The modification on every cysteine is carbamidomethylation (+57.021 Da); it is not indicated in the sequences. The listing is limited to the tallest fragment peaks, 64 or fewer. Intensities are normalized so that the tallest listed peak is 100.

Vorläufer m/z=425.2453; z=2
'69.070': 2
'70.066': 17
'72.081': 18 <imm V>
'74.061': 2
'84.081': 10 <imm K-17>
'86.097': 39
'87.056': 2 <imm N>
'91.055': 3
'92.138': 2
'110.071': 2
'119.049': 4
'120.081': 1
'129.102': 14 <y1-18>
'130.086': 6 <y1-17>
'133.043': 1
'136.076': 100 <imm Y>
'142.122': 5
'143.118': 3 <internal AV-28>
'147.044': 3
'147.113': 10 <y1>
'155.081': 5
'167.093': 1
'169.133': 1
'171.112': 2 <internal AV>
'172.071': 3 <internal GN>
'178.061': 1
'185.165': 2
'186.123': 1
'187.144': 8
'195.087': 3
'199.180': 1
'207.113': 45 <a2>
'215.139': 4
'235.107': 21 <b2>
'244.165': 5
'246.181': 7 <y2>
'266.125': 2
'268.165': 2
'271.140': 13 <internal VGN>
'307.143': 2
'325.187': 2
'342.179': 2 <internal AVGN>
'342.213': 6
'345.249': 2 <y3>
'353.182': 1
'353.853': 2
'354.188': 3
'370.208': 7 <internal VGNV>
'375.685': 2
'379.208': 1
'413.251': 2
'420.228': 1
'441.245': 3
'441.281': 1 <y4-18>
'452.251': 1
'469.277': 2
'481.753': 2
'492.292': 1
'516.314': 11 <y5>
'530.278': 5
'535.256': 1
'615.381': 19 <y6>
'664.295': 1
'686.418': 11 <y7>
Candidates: {"YAVGNVVK": "99%"}
Modifications: none | Elemental formula: C39H64N10O11 | Calculated mass: 848.4756 Da | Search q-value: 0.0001 | Source protein: 30S ribosomal protein S1 (rps1, C7GDH9) | Species: Roseburia intestinalis | Observed mass: 848.476 Da | Order taken from the database: G4-N5

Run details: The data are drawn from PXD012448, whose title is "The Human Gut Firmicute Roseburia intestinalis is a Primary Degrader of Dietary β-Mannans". Biological source: Roseburia intestinalis L1-82. Sample conditions: strain: L1-82; genome: PRJNA30005; medium: YCFA with 0.5% glucose; time: mid-exponential phase. The digesting enzyme was trypsin. Measured on Q Exactive (HCD).